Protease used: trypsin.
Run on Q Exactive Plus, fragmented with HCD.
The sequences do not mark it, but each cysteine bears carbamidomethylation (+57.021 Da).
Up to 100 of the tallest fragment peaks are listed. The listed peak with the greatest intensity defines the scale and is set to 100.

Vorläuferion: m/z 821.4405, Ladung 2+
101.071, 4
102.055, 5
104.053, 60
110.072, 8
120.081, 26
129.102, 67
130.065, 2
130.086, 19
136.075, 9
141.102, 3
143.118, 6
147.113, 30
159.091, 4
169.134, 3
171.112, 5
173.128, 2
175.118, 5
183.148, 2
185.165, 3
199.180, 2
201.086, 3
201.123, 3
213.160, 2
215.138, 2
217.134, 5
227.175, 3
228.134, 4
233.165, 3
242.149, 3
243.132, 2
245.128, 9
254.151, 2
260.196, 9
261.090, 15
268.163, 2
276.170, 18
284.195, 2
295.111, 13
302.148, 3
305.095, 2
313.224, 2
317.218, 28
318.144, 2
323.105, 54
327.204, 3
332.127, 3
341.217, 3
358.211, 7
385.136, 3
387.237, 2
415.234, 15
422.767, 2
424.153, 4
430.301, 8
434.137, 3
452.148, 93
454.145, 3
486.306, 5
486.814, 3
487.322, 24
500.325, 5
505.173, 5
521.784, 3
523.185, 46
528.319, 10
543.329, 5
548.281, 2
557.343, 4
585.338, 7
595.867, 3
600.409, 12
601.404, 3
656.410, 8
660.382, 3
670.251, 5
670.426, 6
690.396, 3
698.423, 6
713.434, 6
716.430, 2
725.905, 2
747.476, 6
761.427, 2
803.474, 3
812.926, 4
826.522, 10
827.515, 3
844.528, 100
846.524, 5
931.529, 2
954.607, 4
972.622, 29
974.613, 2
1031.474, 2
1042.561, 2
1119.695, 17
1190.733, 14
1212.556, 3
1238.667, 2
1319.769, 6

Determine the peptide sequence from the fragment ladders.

For the precursor at m/z 821.4405 in charge state 2+, the neutral mass is 1640.866 Da.

y ladder, starting at 19.018 for water plus a proton, read from the C-terminus:
y1 147.113: +128.095 = K
y2 260.196: +113.083 = L/I
y3 317.218: +57.022 = G
y4 430.301: +113.083 = L/I
y5 487.322: +57.021 = G
y6 600.409: +113.087 = L/I
y7 747.476: +147.067 = F
y8 844.528: +97.052 = P
y9 972.622: +128.094 = K
y10 1119.695: +147.073 = F
y11 1190.733: +71.038 = A
y12 1319.769: +129.036 = E
From the final y ion to the whole peptide (MH+): 322.10 = a gap that this step does not resolve

b series read N-terminus first; origin at a proton (1.007):
b? 323.105: +322.098 = a gap that this step does not resolve
b? 452.148: +129.043 = E
b? 523.185: +71.037 = A
b? 670.251: +147.066 = F

That gives <322.098>EAFKPFLGLGLK; these steps do not settle the rest. L = Leu or Ile.

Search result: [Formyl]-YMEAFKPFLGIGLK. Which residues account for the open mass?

322.098: [Formyl]-YM, 322.099 by calculation
Peptide mass: 1640.864 Da (calculated).

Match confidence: 90%
What each peak is:
mz,ion
147.113,y1+
260.196,y2+
317.218,y3+
430.301,y4+
487.322,y5+
600.409,y6+
747.476,y7+
844.528,y8+
422.767,y8++
972.622,y9+
486.814,y9++
1119.695,y10+
1190.733,y11+
595.867,y11++
1319.769,y12+
660.382,y12++
725.905,y13++
323.105,b2+
452.148,b3+
523.185,b4+
670.251,b5+
129.102,y1-H2O+
130.086,y1-NH3+
305.095,b2-H2O+
434.137,b3-H2O+
505.173,b4-H2O+
295.111,a2+
424.153,a3+
812.926,parent-NH3++
143.118,internal LG-CO
171.112,internal LG
201.086,internal EA
217.134,internal PF-CO
228.134,internal GIG
245.128,internal PF
261.090,internal ME
276.170,internal FK
284.195,internal LGI
332.127,internal MEA
341.217,internal LGIG
358.211,internal PFL
415.234,internal PFLG
486.306,internal KPFL
528.319,internal PFLGI
585.338,internal PFLGIG
102.055,Imm-E
104.053,Imm-M
120.081,Imm-F
136.075,Imm-Y